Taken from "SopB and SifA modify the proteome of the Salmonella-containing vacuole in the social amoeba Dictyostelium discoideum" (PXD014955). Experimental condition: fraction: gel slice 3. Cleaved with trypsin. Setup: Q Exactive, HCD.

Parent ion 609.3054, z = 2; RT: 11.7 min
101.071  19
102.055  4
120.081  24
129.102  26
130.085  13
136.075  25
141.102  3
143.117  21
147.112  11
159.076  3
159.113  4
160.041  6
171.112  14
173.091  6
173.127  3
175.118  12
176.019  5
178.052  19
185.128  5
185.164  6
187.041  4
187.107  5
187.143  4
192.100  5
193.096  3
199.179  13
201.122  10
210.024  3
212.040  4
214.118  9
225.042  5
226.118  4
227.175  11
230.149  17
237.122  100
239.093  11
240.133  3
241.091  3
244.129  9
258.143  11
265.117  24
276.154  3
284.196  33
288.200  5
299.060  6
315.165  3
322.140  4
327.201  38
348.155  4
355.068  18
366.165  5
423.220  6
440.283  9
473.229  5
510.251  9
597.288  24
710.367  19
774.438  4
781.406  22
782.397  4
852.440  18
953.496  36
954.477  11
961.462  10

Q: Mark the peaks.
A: [(147.112, "y(1) +K"), (276.154, "y(2) +E"), (423.220, "y(3) +F"), (510.251, "y(4) +S"), (597.288, "y(5) +S"), (710.367, "y(6) +I"), (781.406, "y(7) +A"), (852.440, "y(8) +A"), (953.496, "y(9) +T"), (265.117, "b(2) +TY"), (366.165, "b(3) +T"), (129.102, "y(1)-H2O"), (130.085, "y(1)-NH3"), (258.143, "y(2)-H2O"), (348.155, "b(3)-H2O"), (237.122, "a(2)"), (173.091, "internal TA"), (173.127, "internal IS-CO"), (185.128, "internal AI"), (201.122, "internal IS"), (226.118, "internal TAA-H2O"), (244.129, "internal TAA"), (322.140, "internal SSF"), (102.055, "imm. E"), (120.081, "imm. F"), (136.075, "imm. Y")]

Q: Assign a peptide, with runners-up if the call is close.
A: TYTAAISSFEK
Reliability: 99%

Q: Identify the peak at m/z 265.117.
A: m/z 265.117 is labelled b(2), which refers to the first 2 residues (TY), charge 1+.

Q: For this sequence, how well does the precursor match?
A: A theoretical m/z of 609.3061 puts the error at -1.1 ppm.

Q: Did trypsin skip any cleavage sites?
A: Missed sites: 0.